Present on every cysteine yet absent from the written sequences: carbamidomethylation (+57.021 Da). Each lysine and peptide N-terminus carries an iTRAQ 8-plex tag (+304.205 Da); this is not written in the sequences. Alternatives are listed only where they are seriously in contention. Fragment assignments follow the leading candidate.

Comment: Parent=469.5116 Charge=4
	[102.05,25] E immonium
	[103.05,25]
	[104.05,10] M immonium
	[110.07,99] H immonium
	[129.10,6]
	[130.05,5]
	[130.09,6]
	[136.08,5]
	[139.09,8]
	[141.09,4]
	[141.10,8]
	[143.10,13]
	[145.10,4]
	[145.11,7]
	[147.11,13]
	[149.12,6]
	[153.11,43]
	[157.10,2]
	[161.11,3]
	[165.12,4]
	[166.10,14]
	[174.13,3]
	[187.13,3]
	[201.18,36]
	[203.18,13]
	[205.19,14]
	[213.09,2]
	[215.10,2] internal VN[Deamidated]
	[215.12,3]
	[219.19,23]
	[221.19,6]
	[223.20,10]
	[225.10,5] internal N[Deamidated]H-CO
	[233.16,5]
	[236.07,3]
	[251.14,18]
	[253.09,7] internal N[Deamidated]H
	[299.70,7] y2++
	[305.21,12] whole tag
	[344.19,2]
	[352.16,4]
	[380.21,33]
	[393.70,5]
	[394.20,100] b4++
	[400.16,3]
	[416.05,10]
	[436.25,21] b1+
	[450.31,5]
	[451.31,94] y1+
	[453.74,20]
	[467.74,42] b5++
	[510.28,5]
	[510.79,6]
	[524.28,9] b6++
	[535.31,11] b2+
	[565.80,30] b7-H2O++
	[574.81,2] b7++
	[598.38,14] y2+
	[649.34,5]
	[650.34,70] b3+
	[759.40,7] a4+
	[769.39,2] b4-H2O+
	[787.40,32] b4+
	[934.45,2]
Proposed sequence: MVN[Deamidated]HFITEFK - confident
Formula: C73[13C]14H135N19[15N]2O22S
Precursor error: -2.6 ppm
Backbone bonds with an ion: 9 of 9

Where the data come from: Source organism: Ctenopharyngodon idella. Cleaved with trypsin. Source instrument: Q Exactive.